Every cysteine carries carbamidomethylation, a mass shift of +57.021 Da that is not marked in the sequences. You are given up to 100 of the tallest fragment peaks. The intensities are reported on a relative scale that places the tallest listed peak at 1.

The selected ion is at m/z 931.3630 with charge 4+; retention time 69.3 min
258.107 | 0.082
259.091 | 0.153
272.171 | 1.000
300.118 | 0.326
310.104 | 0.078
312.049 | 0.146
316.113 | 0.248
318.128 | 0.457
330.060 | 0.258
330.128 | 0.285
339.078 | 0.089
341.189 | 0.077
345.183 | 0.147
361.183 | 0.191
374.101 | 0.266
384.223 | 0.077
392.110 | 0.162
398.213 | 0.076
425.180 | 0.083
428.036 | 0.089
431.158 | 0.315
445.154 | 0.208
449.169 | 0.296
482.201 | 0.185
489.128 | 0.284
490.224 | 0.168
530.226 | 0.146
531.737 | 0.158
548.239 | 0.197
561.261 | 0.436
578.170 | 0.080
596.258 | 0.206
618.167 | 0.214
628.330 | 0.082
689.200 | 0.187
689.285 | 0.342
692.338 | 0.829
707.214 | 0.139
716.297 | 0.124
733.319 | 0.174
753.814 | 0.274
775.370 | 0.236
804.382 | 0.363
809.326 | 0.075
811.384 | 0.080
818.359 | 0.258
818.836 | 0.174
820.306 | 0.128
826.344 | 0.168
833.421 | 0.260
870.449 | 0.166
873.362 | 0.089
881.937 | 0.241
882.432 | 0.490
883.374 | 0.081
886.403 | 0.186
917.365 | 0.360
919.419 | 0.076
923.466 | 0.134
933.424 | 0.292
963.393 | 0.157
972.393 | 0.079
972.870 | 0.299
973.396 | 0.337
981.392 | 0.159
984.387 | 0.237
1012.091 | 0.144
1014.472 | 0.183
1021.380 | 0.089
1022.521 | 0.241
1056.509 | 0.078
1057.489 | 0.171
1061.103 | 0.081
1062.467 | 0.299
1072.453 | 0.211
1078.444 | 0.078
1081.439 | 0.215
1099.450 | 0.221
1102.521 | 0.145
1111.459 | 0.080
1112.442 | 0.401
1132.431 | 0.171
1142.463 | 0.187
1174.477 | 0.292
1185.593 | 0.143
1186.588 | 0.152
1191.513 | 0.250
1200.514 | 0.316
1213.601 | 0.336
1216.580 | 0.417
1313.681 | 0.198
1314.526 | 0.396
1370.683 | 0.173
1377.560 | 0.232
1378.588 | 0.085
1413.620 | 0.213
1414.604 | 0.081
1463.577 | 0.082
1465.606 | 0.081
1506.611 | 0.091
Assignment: AEEDM(ox)DEALEKGEAEQS(ph)EEEGEEEEDKAEDAR
ID confidence: very strong
Lower-ranked matches: none
Mods: oxidation on M5 and phosphorylation on S17
Elemental formula: C142H221N38O75PS
Calculated monoisotopic mass: 3721.4106 Da
Matched intensity: 30%
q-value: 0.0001
Assignments: y3 at 361.183 | y4 at 490.224 | y5 at 561.261 | y6++ at 345.183 | y7 at 804.382 | y8 at 933.424 | y9 at 1062.467 | y9++ at 531.737 | y10 at 1191.513 | y10++ at 596.258 | y12 at 1377.560 | y12++ at 689.285 | y13 at 1506.611 | y13++ at 753.814 | b3 at 330.128 | b4 at 445.154 | b6 at 707.214 | b13 at 1463.577 | y10-NH3 at 1174.477 | y14-H2O++ at 809.326 | y16-H3PO4++ at 917.365 | y17-H3PO4++ at 981.392 | y17-H2O++ at 1021.380 | y19-H3PO4++ at 1081.439 | b6-H2O at 689.200 | internal-GEA at 258.107 | internal-DEA at 316.113 | internal-EDM(ox)-H2O at 374.101 | internal-EDM(ox) at 392.110

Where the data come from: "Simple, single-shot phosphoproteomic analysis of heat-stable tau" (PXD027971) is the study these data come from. Species in the dataset: Macaca mulatta and Rattus norvegicus. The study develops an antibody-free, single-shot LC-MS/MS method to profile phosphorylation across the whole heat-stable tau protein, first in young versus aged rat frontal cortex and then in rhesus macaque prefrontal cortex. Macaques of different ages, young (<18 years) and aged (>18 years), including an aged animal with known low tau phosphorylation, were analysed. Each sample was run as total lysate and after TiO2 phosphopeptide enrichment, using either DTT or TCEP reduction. For digestion, trypsin was used. The mass spectrometer was Q Exactive.